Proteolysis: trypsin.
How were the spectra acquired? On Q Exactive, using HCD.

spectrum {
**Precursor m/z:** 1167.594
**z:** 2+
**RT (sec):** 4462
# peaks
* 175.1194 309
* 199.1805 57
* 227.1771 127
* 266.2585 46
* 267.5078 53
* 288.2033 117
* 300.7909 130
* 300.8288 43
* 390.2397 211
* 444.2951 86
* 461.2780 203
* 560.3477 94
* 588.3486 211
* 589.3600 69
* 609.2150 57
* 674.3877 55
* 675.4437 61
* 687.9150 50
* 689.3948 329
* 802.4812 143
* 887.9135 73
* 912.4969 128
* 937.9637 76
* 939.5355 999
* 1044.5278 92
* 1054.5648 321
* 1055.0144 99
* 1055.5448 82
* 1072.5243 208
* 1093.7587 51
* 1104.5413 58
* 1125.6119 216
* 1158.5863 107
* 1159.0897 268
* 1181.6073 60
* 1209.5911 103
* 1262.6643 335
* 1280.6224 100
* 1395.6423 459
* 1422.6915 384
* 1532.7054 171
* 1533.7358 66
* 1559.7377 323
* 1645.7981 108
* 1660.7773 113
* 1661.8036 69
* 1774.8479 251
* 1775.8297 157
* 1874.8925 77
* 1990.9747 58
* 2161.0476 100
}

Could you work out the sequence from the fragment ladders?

Given a precursor m/z of 1167.594 and a charge of 2+, the neutral mass equals 2333.173 Da.

Series: y; read from: C-terminus; start: water plus a proton (19.018):
y1 175.1194: +156.1016 = R
y2 288.2033: +113.0839 = L/I
y? 444.2951: +156.0918 = a gap, perhaps R, or G + V
y? 588.3486: +144.0535 = a gap, perhaps G + S
y? 689.3948: +101.0462 = T
y? 802.4812: +113.0864 = L/I
y? 939.5355: +137.0543 = H
y? 1054.5648: +115.0293 = D
y? 1125.6119: +71.0471 = A
y? 1262.6643: +137.0524 = H
y? 1422.6915: +160.0272 = C(+57.02)
y? 1559.7377: +137.0462 = H
y? 1774.8479: +215.1102 = a gap, perhaps K + S, or N + T, or Q + S
From the last y ion to the intact peptide (MH+): 559.33 = an unread stretch

The b series is read from the N-terminus and starts from a proton (1.007):
b2 227.1771: +226.1698 = maybe L/I + L/I
b3 390.2397: +163.0626 = Y
b4 461.2780: +71.0383 = A
b5 560.3477: +99.0697 = V
b6 674.3877: +114.0400 = N
b8 912.4969: +238.1092 = a gap, perhaps H + T
b9 1072.5243: +160.0274 = C(+57.02)
b10 1209.5911: +137.0668 = H
b11 1280.6224: +71.0313 = A
b12 1395.6423: +115.0199 = D
b13 1532.7054: +137.0631 = H
b14 1645.7981: +113.0927 = L/I

b 674.3877 plus y 1559.7377 differs from the neutral mass plus two protons by 101.06 = T

Sequence with mass gaps: (226.1698 Da)YAVNTHC[Carbamidomethyl]HADHLT(144.0535 Da)(156.0918 Da)LR. Mass does not tell L from I, so L stands for either.

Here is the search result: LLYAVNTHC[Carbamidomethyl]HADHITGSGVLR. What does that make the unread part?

LL weighs 226.168, for the gap of 226.1698.
GS weighs 144.053, for the gap of 144.0535.
GV weighs 156.090, for the gap of 156.0918.
Peptide mass: 2333.170 Da (calculated).

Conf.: firm, 99%
Annotated peaks: 175.12 [y1], 288.20 [y2], 444.30 [y4], 588.35 [y6], 689.39 [y7], 802.48 [y8], 939.54 [y9], 1054.56 [y10], 1125.61 [y11], 1262.66 [y12], 1422.69 [y13], 1559.74 [y14], 1774.85 [y16], 887.91 [y16++], 227.18 [b2], 390.24 [b3], 461.28 [b4], 560.35 [b5], 674.39 [b6], 912.50 [b8], 1072.52 [b9], 1209.59 [b10], 1280.62 [b11], 1395.64 [b12], 1532.71 [b13], 1645.80 [b14], 199.18 [a2], 1044.53 [a9], 1158.59 [parent-H2O++], 1159.09 [parent-NH3++]